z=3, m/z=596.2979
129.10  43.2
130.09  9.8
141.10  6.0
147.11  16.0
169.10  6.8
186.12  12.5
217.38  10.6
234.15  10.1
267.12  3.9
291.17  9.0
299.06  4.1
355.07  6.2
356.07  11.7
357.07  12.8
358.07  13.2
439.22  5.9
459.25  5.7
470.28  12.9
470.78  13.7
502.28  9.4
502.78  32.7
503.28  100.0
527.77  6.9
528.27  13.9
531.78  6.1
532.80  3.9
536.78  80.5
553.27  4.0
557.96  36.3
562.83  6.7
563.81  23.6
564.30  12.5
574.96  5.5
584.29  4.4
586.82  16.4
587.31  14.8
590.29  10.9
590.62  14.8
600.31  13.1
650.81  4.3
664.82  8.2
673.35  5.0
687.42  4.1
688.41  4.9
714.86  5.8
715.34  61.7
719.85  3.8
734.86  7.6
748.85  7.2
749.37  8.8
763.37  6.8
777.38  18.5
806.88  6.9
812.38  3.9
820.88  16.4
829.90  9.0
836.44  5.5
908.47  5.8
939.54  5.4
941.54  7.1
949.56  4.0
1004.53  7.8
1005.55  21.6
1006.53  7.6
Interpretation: DSRLQDQRQNSPAGSK - 99%
Monoisotopic mass: 1785.8718 Da
Matched intensity: 43%
Protein's organism: Mus musculus
Residues whose order the peaks leave open: S2-R3, L4-Q5, Q7-S11, P12-A13
Identified fragments:
- 536.78: y10^2
- 715.34: b6
- 129.10: y1-H2O
- 557.96: y15^3
- 777.38: b14^2
- 820.88: b15^2
- 147.11: y1
- 590.62: precursor-NH3^3
- 600.31: b5
- 590.29: precursor-H2O^3
- 234.15: y2
- 130.09: y1-NH3
- 291.17: y3
- 664.82: b11^2
- 748.85: b13^2
- 527.77: y10-H2O^2
- 714.86: y13^2
- 459.25: y5
- 812.38: b15-NH3^2

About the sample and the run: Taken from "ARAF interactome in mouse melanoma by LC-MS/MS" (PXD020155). Sample: Mus musculus. The sample: strain: NRAS-mutated mouse melanoma cells; material: cultured melanoma cells; medium: HAM F-12 with 10% fetal bovine serum; extract: anti-ARAF immunoprecipitation, on-bead tryptic digest. The protease here was trypsin. MS2 spectra: HCD, acquired on Q Exactive HF-X.